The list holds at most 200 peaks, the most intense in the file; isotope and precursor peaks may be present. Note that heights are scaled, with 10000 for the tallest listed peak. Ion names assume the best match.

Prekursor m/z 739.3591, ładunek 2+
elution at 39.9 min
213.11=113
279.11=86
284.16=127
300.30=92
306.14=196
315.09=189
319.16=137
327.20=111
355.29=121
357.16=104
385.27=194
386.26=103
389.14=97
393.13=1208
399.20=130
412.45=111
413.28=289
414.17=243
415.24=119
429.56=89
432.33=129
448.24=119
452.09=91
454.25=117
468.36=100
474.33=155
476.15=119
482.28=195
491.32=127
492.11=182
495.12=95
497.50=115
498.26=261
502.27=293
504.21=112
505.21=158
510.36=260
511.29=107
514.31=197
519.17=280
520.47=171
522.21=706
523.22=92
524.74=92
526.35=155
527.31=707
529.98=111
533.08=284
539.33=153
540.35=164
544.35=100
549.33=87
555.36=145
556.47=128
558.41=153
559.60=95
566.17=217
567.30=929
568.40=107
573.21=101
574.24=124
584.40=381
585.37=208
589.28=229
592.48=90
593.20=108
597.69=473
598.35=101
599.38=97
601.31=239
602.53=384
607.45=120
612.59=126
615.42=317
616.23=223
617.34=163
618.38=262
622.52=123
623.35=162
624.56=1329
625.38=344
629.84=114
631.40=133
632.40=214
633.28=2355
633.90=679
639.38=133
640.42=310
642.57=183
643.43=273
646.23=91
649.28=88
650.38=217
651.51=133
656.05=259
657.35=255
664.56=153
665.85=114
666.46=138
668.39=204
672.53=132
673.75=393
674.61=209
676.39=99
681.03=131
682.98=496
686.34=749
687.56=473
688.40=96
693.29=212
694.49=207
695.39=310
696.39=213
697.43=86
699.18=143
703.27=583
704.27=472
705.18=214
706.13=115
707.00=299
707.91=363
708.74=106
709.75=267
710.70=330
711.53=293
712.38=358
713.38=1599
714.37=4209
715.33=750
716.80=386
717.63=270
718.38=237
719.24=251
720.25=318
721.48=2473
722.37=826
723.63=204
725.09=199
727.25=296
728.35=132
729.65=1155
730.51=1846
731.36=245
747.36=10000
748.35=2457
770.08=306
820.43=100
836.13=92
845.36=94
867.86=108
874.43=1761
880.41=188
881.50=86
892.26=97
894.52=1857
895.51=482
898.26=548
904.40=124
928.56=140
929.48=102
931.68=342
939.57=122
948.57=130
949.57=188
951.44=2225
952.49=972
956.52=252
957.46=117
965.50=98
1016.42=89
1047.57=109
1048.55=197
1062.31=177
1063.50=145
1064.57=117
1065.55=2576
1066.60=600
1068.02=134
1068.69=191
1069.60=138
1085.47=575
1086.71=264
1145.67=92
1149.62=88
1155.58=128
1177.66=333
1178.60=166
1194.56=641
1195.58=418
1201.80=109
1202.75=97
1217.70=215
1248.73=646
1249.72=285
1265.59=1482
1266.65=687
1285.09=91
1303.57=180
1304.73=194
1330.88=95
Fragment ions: y3 = 393.13 | y4 = 522.21 | y5 = 650.38 | y6 = 747.36 | y7 = 894.52 | y8 = 951.44 | y9 = 1065.55 | y10 = 1194.56 | y11 = 1265.59 | b4 = 413.28 | b5 = 527.31 | b6 = 584.40 | b9 = 956.52 | b10 = 1085.47 | y5-18 = 632.40 | y11-18(2+) = 624.56 | b5-17 = 510.36 | b6-17 = 567.30 | b7-18 = 713.38 | b7-17 = 714.37 | y5-17 or y11(2+) = 633.28 | precursor-18(2+) = 730.51 | b5-17 isotope = 511.29 | y4 isotope = 523.22 | b6-17 isotope = 568.40 | b7-17 isotope = 715.33 | y6 isotope = 748.35 | y7 isotope = 895.51 | y8 isotope = 952.49 | b9 isotope = 957.46 | y9 isotope = 1066.60 | y10 isotope = 1195.58 | y11 isotope = 1266.65
Likeliest peptide: IVAENGFPQESMR (prob. 0.99)
Modified residues: none
Elemental formula: C63H100N18O21S
Theoretical neutral mass: 1476.7031 Da
Precursor error: +0.4 ppm
Intensity explained: 53%
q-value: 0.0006
Organism: Butyrivibrio fibrisolvens
Residues the ladder does not order: I1-V2, S11-R13

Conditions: The sample: medium: YCFA medium. The peptides result from digestion with trypsin. Fragmentation was carried out by CID. Fragment m/z values are accurate only to about 0.5.